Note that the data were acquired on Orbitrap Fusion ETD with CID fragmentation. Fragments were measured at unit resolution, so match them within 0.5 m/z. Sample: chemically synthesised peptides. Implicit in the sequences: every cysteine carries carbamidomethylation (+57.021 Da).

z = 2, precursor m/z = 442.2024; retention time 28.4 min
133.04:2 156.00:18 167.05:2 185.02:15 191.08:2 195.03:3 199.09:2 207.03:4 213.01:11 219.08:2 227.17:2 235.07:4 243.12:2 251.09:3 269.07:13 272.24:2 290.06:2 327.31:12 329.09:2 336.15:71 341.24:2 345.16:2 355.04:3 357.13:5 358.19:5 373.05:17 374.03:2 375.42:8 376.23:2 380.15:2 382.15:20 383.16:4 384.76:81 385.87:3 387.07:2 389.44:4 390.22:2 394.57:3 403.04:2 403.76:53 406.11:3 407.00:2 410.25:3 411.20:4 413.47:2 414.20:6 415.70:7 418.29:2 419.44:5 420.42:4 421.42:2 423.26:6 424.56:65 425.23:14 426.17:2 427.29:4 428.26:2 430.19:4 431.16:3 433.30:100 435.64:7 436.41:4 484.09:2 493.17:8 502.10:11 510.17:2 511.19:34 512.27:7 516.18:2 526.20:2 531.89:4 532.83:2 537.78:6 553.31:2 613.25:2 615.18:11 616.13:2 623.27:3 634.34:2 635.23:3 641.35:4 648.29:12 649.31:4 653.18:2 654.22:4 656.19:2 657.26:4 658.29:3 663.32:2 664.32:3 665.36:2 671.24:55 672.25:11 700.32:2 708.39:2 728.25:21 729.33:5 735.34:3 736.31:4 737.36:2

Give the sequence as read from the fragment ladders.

The precursor ion at m/z 442.2024 carries charge 2+, so its neutral mass is 882.390 Da.

y series, C-terminal residue first, counted from water plus a proton (19.018):
y1 156.00: +136.98 = H
y2 269.07: +113.07 = L/I
y3 382.15: +113.08 = L/I
y4 511.19: +129.04 = E
y5 671.24: +160.05 = C(+57.02)
Between the last y ion and the whole peptide (MH+): 212.16 = a gap consistent with D + P, or L/I + V

b series, read from the N-terminus, starting from a proton (1.007):
b2 213.01: +212.00 = a gap consistent with D + P, or L/I + V
b3 373.05: +160.04 = C(+57.02)
b4 502.10: +129.05 = E
b5 615.18: +113.08 = L/I
b6 728.25: +113.07 = L/I
Between the last b ion and the whole peptide (MH+ - H2O): 137.14 = H

What the steps support is {212.00}CELLH; they leave the rest open. Any L could be I.

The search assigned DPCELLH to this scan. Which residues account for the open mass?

- DP: calculated 212.080, observed 212.00
Its calculated mass is 882.391 Da, and the precursor gives 882.390.

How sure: confident
Labelled peaks: [(433.30, "parent-H2O(2+)"), (384.76, "y(6)(2+)"), (336.15, "y(5)(2+)"), (671.24, "y(5)"), (511.19, "y(4)"), (728.25, "b(6)"), (382.15, "y(3)"), (156.00, "y(1)"), (373.05, "b(3)"), (185.02, "a(2)"), (269.07, "y(2)"), (327.31, "y(5)-H2O(2+)"), (615.18, "b(5)"), (672.25, "y(5) iso1"), (502.10, "b(4)"), (213.01, "b(2)"), (493.17, "y(4)-H2O"), (512.27, "y(4) iso1"), (729.33, "b(6) iso1"), (383.16, "y(3) iso1"), (355.04, "b(3)-H2O"), (195.03, "b(2)-H2O"), (251.09, "y(2)-H2O"), (616.13, "b(5) iso1"), (374.03, "b(3) iso1")]